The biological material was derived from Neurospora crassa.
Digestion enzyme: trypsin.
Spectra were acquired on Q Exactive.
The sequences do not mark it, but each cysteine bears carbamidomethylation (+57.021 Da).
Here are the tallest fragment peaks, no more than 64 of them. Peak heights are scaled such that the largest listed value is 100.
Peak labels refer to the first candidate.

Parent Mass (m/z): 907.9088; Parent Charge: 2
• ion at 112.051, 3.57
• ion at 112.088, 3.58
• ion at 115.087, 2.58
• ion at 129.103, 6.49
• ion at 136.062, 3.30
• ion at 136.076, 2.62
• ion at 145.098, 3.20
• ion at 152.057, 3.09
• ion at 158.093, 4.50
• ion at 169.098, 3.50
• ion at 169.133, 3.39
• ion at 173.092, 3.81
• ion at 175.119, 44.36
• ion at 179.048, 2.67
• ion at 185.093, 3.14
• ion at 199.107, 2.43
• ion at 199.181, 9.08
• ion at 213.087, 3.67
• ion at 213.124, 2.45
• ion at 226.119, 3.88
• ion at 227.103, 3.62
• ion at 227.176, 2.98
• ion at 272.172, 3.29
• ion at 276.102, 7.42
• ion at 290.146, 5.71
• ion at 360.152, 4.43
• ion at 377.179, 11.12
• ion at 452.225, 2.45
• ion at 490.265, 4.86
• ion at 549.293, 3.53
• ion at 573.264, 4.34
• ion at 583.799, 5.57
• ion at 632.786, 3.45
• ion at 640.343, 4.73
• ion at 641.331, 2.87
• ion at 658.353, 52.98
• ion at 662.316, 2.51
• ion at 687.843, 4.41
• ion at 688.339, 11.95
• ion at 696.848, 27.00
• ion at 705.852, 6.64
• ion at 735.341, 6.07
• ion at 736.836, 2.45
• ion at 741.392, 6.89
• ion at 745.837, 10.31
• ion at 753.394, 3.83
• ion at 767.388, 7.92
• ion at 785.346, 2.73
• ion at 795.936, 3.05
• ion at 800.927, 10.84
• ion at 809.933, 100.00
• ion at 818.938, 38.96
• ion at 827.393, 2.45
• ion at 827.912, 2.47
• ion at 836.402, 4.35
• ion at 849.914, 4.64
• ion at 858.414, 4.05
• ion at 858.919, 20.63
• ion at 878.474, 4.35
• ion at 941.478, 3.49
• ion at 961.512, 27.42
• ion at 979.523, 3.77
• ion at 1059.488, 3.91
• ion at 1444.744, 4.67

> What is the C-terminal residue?
The residue is arginine (R).

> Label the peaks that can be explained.
112.088,immonium R-NH3
158.093,y1-NH3
175.119,y1
199.181,a2
227.176,b2
290.146,y2
360.152,y3-NH3
377.179,y3
490.265,y4
549.293,y10-H3PO4++
632.786,y11-H3PO4++
640.343,y6-H2O
641.331,y6-NH3
658.353,y6
741.392,y7-H3PO4
745.837,y13-H3PO4++
858.919,precursor-H3PO4++
878.474,b8-H3PO4
941.478,y9-H3PO4
1059.488,b9-H3PO4

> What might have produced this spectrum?
1) LLPES[Phospho]RAET[Phospho]PAISDR (99%)

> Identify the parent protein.
Kinesin heavy chain (kin, P48467), residues 410 to 424.